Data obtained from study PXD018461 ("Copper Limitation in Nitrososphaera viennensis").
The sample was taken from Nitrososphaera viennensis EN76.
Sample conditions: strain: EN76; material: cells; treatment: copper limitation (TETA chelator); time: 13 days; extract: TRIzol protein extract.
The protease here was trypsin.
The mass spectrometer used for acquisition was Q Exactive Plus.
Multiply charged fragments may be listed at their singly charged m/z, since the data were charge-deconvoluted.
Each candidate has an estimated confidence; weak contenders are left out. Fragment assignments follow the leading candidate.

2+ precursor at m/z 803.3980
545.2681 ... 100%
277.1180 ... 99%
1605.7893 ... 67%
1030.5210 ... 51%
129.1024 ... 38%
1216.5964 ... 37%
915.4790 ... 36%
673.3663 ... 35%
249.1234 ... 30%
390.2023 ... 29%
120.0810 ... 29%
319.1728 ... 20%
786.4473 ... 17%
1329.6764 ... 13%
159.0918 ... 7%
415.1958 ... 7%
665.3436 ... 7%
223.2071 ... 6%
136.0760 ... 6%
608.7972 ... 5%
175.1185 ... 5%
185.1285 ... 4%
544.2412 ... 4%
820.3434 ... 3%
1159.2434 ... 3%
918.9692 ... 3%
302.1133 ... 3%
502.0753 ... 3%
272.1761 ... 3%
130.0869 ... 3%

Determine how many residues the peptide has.
Residues: 13.

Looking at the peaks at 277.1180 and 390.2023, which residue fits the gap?
The gap amounts to 113.0843; the matching residue is leucine or isoleucine (L/I) at residue mass 113.0841.

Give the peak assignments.
175.1185 [y1 +R]; 319.1728 [y3 +GS]; 545.2681 [y5 +PE]; 673.3663 [y6 +K]; 786.4473 [y7 +L]; 915.4790 [y8 +E]; 1030.5210 [y9 +D]; 1216.5964 [y10 +W]; 608.7972 [y10(2+)]; 1329.6764 [y11 +L]; 665.3436 [y11(2+)]; 277.1180 [b2 +FE]; 390.2023 [b3 +L]; 820.3434 [b6 +WDE]; 249.1234 [a2]; 1605.7893 [prec]; 302.1133 [internal WD]; 415.1958 [internal LWD]; 544.2412 [internal ELWD]; 120.0810 [immonium F]; 159.0918 [immonium W]

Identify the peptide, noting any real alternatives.
FELWDELKPEGSR (confidence 0.99)